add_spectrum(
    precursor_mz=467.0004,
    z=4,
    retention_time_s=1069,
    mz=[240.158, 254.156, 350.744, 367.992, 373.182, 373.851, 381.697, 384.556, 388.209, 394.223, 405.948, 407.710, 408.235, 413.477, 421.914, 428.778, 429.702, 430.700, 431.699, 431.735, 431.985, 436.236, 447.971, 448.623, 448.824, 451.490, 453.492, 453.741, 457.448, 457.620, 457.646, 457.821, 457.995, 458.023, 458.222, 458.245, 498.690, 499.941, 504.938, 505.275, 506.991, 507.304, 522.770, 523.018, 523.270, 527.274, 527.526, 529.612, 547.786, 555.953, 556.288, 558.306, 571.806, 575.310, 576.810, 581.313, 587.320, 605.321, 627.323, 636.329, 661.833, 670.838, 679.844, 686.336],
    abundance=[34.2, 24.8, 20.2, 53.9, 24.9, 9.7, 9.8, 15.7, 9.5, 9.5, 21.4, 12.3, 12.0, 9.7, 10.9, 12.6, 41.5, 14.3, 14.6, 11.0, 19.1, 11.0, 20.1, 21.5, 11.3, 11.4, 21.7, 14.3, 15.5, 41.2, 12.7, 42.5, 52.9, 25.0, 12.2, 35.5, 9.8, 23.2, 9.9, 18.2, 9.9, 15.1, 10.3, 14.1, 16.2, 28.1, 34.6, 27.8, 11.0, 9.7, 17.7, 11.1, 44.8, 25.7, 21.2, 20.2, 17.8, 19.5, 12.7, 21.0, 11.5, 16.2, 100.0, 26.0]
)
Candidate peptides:
- AKHAVSEGTKAVTKYTSS, probability 99%
Modified residues: none
Intensity explained: 27%
Bonds covered: 9 of 17
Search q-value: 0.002
Precursor neutral mass: 1863.972 Da
Labelled peaks: y6 = 686.336, y11^2+ = 571.806, y12^2+ = 636.329, y13^2+ = 679.844, y16^3+ = 555.953, b4 = 408.235, b5 = 507.304, b5^2+ = 254.156, b10^2+ = 505.275, b16^3+ = 558.306, b17^3+ = 587.320, y12-H2O^2+ = 627.323, y13-H2O^2+ = 670.838, b8-H2O^2+ = 381.697, y16^3+ 13C = 556.288

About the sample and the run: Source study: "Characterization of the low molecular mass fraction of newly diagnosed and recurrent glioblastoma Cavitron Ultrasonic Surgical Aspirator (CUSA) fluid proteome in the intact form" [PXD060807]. Species of origin: Homo sapiens. Sample details: material: CUSA fluid from 5-ALA positive periphery; clinical group: newly diagnosed glioblastoma; extract: <10 kDa filtrate, intact peptides (FASP); pooling: pooled across patients. Digestion: none; peptides measured without protease treatment. Recorded on LTQ Orbitrap Elite.